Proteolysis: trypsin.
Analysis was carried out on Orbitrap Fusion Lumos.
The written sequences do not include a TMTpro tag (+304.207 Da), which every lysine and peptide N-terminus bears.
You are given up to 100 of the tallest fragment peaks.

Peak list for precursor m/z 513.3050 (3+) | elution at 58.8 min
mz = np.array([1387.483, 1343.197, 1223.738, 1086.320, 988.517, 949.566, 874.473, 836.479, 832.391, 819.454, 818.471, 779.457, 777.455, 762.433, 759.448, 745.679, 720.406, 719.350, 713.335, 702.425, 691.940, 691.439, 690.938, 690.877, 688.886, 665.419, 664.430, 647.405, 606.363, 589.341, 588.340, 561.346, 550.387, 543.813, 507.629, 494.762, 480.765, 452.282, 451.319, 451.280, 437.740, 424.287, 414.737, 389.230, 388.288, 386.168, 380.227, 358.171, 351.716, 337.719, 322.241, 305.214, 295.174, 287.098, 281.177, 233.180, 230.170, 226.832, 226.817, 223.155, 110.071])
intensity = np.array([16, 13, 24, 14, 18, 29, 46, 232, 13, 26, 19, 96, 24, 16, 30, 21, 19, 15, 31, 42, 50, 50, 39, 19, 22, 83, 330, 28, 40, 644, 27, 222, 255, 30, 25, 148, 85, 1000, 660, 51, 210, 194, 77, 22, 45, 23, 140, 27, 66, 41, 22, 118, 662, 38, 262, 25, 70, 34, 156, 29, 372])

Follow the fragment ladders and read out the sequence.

The precursor has m/z 513.3050 and charge 3+, which gives a neutral mass of 1536.893 Da.

Start at 19.018 (water plus a proton) and follow the y series from the C-terminus:
y1 451.319: +432.301 = K(+304.21)
y2 550.387: +99.068 = V
y3 664.430: +114.043 = N
y4 779.457: +115.027 = tentatively D
y5 836.479: +57.022 = G
y6 949.566: +113.087 = L/I
Remainder from the last y ion to MH+: 588.33 = tentatively F + H, after taking off the terminal +304.21, order unknown

Reading the b ions from the N-terminus, with a proton (1.007) as the start:
b1 452.282: +451.275 = F with the terminal +304.21
b2 589.341: +137.059 = H
b3 702.425: +113.084 = L/I
b4 759.448: +57.023 = G
b5 874.473: +115.025 = tentatively D
b6 988.517: +114.044 = N
MH+ - H2O - last b ion: 531.37 = tentatively K(+304.21) + V, order unknown

Sequence with mass gaps: FHLG[115.025 Da]NVK. L is written for L/I.

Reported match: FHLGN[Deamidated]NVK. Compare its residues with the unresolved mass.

Gap 115.025 -> N[Deamidated] (115.027)
The whole peptide comes to 1536.891 Da, against 1536.893 measured.

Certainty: 99%
Peak annotations: 110.07 imm. H, 287.10 internal GN[Deamidated]N, 295.17 b2 2+, 305.21 cleaved tag, 351.72 b3 2+, 380.23 b4 2+, 386.17 internal GN[Deamidated]NV, 424.29 a1, 437.74 b5 2+, 451.32 y1, 452.28 b1, 494.76 b6 2+, 507.63 precursor-NH3 3+, 543.81 y7 2+, 550.39 y2, 561.35 a2, 589.34 b2, 647.41 y3-NH3, 664.43 y3, 702.43 b3, 759.45 b4, 762.43 y4-NH3, 779.46 y4, 819.45 y5-NH3, 836.48 y5, 874.47 b5, 949.57 y6, 988.52 b6